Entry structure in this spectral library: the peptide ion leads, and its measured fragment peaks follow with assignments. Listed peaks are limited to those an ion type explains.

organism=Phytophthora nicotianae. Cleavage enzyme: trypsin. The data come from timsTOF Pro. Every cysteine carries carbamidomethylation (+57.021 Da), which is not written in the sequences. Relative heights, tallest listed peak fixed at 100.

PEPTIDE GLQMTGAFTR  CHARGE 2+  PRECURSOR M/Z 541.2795
783.385(100) [y7]
652.344(82) [y6]
551.297(49) [y5]
911.445(36) [y8]
894.419(20) [y8-NH3]
765.375(9) [y7-H2O]
494.275(9) [y4]
299.176(9) [b3]
423.237(8) [y3]
456.226(4) [y8^2+]
634.333(3) [y6-H2O]
430.216(3) [b4]
531.262(2) [b5]
503.269(2) [a5]
534.274(1) [y5-NH3]
361.155(1) [internal QMT]
659.325(1) [b7]
Posterior probability: 99%

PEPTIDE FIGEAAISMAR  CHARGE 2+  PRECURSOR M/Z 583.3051
905.453(100) [y9]
719.389(27) [y7]
648.348(13) [y6]
848.430(10) [y8]
577.317(9) [y5]
1018.523(5) [y10]
464.228(3) [y4]
233.166(3) [a2]
589.304(2) [b6]
509.761(2) [y10^2+]
518.257(2) [b5]
Posterior probability: 99%